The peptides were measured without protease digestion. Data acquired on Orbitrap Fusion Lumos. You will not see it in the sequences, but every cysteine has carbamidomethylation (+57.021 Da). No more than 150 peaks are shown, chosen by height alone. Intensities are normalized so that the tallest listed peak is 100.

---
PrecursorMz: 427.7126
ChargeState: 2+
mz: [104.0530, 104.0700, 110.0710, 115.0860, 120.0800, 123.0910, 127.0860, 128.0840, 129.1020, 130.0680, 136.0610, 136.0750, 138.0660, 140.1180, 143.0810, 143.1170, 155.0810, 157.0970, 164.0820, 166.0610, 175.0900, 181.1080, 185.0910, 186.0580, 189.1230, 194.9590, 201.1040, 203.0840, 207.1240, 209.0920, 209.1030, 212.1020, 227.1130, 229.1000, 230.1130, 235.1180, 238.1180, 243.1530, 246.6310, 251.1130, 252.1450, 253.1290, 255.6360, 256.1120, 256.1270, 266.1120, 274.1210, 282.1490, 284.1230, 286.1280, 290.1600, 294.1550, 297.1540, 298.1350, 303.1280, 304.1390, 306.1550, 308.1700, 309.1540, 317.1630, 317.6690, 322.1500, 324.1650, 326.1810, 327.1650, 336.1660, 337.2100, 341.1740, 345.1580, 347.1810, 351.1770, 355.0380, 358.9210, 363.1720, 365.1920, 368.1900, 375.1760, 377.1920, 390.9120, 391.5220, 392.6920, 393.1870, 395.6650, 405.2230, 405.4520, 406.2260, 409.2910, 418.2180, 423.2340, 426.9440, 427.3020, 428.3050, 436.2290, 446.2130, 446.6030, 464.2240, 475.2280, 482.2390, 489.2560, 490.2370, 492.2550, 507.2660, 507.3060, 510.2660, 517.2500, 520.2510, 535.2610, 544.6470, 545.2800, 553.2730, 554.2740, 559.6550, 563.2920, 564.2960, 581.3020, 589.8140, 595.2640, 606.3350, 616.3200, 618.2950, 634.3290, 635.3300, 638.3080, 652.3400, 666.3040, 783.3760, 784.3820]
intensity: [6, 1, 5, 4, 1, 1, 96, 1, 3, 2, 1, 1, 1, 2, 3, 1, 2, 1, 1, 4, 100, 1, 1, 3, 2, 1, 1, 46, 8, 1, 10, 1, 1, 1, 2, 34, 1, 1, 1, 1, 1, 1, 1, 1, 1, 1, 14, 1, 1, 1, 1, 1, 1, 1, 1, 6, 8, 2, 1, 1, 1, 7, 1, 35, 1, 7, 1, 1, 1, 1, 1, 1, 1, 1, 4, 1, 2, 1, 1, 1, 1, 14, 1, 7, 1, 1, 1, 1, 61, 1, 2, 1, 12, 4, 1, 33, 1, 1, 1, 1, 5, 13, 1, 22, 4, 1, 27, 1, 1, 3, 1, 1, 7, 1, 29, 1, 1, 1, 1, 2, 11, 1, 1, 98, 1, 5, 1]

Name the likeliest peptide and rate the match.
AMAASPHAV
Probability correct: 0.99

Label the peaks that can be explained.
104.0530 [imm(M)] | 110.0710 [imm(H)] | 115.0860 [int AA-CO] | 143.0810 [int AA] | 157.0970 [int SP-CO] | 175.0900 [a2] | 181.1080 [int HA-CO] | 185.0910 [int SP] | 189.1230 [y2] | 203.0840 [b2] | 207.1240 [int PH-CO] | 209.1030 [int HA] | 212.1020 [int AAS-H2O] | 230.1130 [int AAS] | 235.1180 [int PH] | 238.1180 [int ASP-H2O] | 246.6310 [y5-H2O 2+] | 255.6360 [y5 2+] | 256.1120 [b3-H2O] | 256.1270 [int ASP] | 274.1210 [b3] | 282.1490 [y6-H2O 2+] | 304.1390 [int SPH-H2O] | 306.1550 [int PHA] | 308.1700 [y3-H2O] | 317.1630 [a4] | 317.6690 [y7-H2O 2+] | 322.1500 [int SPH] | 326.1810 [y3] | 327.1650 [int AASP] | 345.1580 [b4] | 393.1870 [int ASPH] | 405.2230 [y4-H2O] | 406.2260 [y4-H2O iso1] | 423.2340 [y4] | 492.2550 [y5-H2O] | 510.2660 [y5] | 563.2920 [y6-H2O] | 564.2960 [y6-H2O iso1] | 581.3020 [y6] | 634.3290 [y7-H2O] | 635.3300 [y7-H2O iso1] | 638.3080 [a7] | 652.3400 [y7] | 666.3040 [b7] | 783.3760 [y8] | 784.3820 [y8 iso1]

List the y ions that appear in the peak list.
y2, y3, y4, y5, y6, y7 and y8.